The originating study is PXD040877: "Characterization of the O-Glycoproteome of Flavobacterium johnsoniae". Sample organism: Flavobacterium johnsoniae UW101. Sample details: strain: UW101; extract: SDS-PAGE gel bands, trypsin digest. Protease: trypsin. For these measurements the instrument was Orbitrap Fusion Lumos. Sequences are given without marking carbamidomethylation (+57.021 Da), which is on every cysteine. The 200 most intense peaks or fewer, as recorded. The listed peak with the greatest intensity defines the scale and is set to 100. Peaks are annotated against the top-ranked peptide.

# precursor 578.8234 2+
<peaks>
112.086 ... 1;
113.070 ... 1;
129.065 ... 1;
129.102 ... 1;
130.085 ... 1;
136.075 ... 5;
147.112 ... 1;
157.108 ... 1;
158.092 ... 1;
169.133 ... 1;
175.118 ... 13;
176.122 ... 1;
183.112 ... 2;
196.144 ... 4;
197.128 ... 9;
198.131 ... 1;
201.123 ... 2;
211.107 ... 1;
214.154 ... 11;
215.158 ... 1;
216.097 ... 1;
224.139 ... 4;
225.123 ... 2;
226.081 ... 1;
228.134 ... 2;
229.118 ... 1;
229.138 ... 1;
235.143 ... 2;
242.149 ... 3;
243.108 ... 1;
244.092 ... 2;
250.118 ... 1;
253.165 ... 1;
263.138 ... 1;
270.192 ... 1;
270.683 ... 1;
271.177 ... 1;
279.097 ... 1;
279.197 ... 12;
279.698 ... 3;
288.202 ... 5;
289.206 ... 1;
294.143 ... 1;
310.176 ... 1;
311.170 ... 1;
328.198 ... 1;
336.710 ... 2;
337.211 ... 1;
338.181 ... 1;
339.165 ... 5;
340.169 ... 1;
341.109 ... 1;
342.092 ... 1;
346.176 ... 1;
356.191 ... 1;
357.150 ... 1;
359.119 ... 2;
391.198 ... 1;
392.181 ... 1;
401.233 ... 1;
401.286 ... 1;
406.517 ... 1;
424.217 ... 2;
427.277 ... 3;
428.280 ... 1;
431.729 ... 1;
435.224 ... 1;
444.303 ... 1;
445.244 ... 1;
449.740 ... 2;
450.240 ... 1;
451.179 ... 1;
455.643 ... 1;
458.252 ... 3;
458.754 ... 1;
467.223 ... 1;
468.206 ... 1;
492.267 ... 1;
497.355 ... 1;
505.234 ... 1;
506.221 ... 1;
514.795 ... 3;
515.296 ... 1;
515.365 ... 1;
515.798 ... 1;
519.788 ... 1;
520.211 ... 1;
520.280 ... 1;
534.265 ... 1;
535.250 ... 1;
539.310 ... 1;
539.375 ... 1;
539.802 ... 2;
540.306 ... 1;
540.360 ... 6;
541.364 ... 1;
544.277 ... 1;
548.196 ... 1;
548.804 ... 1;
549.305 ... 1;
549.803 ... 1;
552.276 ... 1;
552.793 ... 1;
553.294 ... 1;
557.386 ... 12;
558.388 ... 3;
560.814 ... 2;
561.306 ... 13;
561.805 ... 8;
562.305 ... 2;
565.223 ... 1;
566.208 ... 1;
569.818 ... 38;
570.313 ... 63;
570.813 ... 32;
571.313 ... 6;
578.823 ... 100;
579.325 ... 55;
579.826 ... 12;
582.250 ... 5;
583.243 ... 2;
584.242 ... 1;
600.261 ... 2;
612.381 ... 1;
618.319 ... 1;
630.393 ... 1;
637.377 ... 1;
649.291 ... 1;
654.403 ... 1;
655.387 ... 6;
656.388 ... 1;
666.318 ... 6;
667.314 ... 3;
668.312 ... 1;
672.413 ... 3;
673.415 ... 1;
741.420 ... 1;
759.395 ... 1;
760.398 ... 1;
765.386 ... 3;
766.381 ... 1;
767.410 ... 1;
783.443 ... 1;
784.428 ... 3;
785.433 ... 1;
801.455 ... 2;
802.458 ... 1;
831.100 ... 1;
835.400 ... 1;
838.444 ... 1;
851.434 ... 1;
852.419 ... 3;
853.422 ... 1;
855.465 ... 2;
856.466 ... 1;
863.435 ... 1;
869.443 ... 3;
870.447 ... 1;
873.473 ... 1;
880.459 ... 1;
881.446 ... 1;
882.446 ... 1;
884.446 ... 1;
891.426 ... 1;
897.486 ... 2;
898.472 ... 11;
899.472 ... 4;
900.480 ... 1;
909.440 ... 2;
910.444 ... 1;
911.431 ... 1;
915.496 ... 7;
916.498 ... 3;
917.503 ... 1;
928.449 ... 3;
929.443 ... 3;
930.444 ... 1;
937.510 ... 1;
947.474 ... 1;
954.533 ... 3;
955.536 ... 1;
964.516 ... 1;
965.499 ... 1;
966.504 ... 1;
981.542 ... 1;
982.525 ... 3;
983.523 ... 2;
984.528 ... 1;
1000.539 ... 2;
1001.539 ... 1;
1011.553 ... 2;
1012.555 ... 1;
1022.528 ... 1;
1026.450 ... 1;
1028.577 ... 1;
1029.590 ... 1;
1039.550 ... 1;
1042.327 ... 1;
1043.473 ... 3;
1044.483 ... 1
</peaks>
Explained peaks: 175.118 [y1+], 288.202 [y2+], 444.303 [y3+], 557.386 [y4+], 279.197 [y4++], 672.413 [y5+], 336.710 [y5++], 801.455 [y6+], 401.233 [y6++], 915.496 [y7+], 458.252 [y7++], 1028.577 [y8+], 514.795 [y8++], 242.149 [b2+], 356.191 [b3+], 600.261 [b5+], 869.443 [b7+], 435.224 [b7++], 982.525 [b8+], 157.108 [y1-H2O+], 158.092 [y1-NH3+], 270.192 [y2-H2O+], 271.177 [y2-NH3+], 427.277 [y3-NH3+], 539.375 [y4-H2O+], 540.360 [y4-NH3+], 270.683 [y4-NH3++], 654.403 [y5-H2O+], 655.387 [y5-NH3+], 783.443 [y6-H2O+], 784.428 [y6-NH3+], 897.486 [y7-H2O+], 898.472 [y7-NH3+], 449.740 [y7-NH3++], 1011.553 [y8-NH3+], 224.139 [b2-H2O+], 225.123 [b2-NH3+], 338.181 [b3-H2O+], 339.165 [b3-NH3+], 467.223 [b4-H2O+], 468.206 [b4-NH3+], 582.250 [b5-H2O+], 851.434 [b7-H2O+], 852.419 [b7-NH3+], 964.516 [b8-H2O+], 965.499 [b8-NH3+], 214.154 [a2+], 328.198 [a3+], 954.533 [a8+], 569.818 [prec-H2O++], 570.313 [prec-NH3++], 578.823 [prec++], 201.123 [int DL-CO], 216.097 [int NE-CO], 226.081 [int NE-H2O], 229.118 [int DL], 244.092 [int NE], 341.109 [int NED-H2O], 359.119 [int NED], 112.086 [immonium R-NH3], 176.122 [y1+ isotope], 215.158 [a2+ isotope], 279.698 [y4++ isotope], 289.206 [y2+ isotope], 337.211 [y5++ isotope], 340.169 [b3-NH3+ isotope], 428.280 [y3-NH3+ isotope], 450.240 [y7-NH3++ isotope], 458.754 [y7++ isotope], 515.296 [y8++ isotope], 515.798 [y8++ 2nd isotope], 541.364 [y4-NH3+ isotope], 558.388 [y4+ isotope], 570.813 [prec-NH3++ isotope], 571.313 [prec-NH3++ 2nd isotope], 579.325 [prec++ isotope], 579.826 [prec++ 2nd isotope], 656.388 [y5-NH3+ isotope], 673.415 [y5+ isotope], 785.433 [y6-NH3+ isotope], 802.458 [y6+ isotope], 853.422 [b7-NH3+ isotope], 870.447 [b7+ isotope], 899.472 [y7-NH3+ isotope], 900.480 [y7-NH3+ 2nd isotope], 916.498 [y7+ isotope], 917.503 [y7+ 2nd isotope], 955.536 [a8+ isotope], 966.504 [b8-NH3+ isotope], 983.523 [b8+ isotope], 984.528 [b8+ 2nd isotope], 1012.555 [y8-NH3+ isotope]
Putative peptide: QLNEDLRIR (99%)
Mods: none; Molecular formula: C48H85N17O16; Calculated monoisotopic mass: 1155.6360 Da; Error: -3.3 ppm; Backbone bonds with an ion: 8 of 8; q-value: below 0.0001; Protein match: Porin (Fjoh_1779, A5FJ03); Taxon: Flavobacterium johnsoniae; Order not fixed by the main ion series: none
Probable co-eluting peptide: LNYVNQNYK/2 at m/z 578.29, with 147.112 [y1+], 228.134 [b2+], 310.176 [y2+], 391.198 [b3+], 424.217 [y3+], 552.276 [y4+], 666.318 [y5+], 765.386 [y6+], 928.449 [y7+]